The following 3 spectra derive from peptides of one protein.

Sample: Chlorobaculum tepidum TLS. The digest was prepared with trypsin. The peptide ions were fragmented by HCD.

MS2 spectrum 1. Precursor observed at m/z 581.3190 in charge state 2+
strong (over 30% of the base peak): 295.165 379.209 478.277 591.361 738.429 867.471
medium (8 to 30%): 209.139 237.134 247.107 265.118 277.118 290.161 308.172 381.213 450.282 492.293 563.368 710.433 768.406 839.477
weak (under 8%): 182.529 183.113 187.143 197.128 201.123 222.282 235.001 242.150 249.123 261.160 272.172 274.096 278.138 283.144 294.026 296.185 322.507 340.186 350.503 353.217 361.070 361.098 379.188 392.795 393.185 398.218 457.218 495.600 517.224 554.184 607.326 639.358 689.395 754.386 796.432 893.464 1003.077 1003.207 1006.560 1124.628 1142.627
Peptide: HVAAVLFEYL
Match confidence: very strong
Annotation: 591.361 (b6+) | 867.471 (b8+) | 295.165 (y2+) | 478.277 (b5+) | 738.429 (b7+) | 379.209 (b4+) | 237.134 (b2+) | 277.118 (internal FE) | 450.282 (a5+) | 563.368 (a6+) | 209.139 (a2+) | 839.477 (a8+) | 308.172 (b3+) | 710.433 (a7+) | 290.161 (b3-H2O+) | 261.160 (internal LF) | 249.123 (internal FE-CO) | 242.150 (internal VAA) | 1006.560 (y9-H2O+) | 296.185 (b6++)

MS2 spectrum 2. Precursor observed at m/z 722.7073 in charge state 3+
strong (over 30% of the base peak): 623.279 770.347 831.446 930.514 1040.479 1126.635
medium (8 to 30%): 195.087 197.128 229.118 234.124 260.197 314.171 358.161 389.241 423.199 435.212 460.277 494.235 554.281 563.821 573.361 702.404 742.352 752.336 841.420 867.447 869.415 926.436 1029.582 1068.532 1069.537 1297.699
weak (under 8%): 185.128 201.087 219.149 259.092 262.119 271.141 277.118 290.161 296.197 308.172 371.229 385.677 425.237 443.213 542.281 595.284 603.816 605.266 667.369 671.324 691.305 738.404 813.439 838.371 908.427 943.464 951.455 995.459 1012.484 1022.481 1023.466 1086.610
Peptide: HGIDAEFVGNPVVEELAELK
Match confidence: very strong
Annotation: 770.347 (b7+) | 623.279 (b6+) | 930.514 (y8+) | 1040.479 (b10+) | 1126.635 (y10+) | 831.446 (y7+) | 869.415 (b8+) | 926.436 (b9+) | 197.128 (internal PV) | 1029.582 (y9+) | 742.352 (a7+) | 260.197 (y2+) | 563.821 (y10++) | 460.277 (y4+) | 702.404 (y6+) | 494.235 (b5+) | 573.361 (y5+) | 752.336 (b7-H2O+) | 1297.699 (y12+) | 314.171 (internal ELA) | 389.241 (y3+) | 423.199 (b4+) | 229.118 (internal ID) | 358.161 (internal VEE) | 195.087 (b2+) | 841.420 (a8+) | 435.212 (b8++) | 554.281 (internal PVVEE) | 385.677 (b7++) | 605.266 (b6-H2O+) | 371.229 (y3-H2O+) | 277.118 (internal EF) | 259.092 (internal EE) | 813.439 (y7-H2O+) | 908.427 (b9-H2O+) | 296.197 (internal PVV) | 1012.484 (a10+) | 201.087 (internal AE) | 271.141 (internal VGN) | 595.284 (a6+) | 185.128 (internal LA) | 425.237 (internal PVVE) | 308.172 (b3+) | 290.161 (b3-H2O+) | 443.213 (internal EELA) | 667.369 (internal PVVEEL)

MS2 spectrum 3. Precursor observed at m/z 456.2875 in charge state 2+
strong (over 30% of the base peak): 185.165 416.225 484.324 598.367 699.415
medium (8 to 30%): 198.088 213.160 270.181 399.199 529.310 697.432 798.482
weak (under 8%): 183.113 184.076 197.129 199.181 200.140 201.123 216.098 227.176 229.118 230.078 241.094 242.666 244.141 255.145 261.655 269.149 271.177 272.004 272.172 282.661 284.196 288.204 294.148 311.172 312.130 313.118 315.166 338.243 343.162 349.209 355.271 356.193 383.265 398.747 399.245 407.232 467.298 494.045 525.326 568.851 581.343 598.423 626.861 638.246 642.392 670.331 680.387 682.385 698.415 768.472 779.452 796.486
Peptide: IVGLLPGSR
Match confidence: very strong
Annotation: 699.415 (y7+) | 185.165 (a2+) | 416.225 (y4+) | 798.482 (y8+) | 529.310 (y5+) | 270.181 (b3+) | 399.199 (y4-NH3+) | 213.160 (b2+) | 355.271 (a4+) | 642.392 (y6+) | 284.196 (internal GLL) | 199.181 (internal LL-CO) | 383.265 (b4+) | 682.385 (y7-NH3+) | 244.141 (y2-H2O+) | 227.176 (internal LL)

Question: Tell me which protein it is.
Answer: Lipid-A-disaccharide synthase (lpxB, Q8KFP2).

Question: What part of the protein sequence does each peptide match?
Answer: HGIDAEFVGNPVVEELAELK (155-174), IVGLLPGSR (193-201), HVAAVLFEYL (373-382).

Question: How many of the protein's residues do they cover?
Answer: They cover 39 of 382 residues (10%).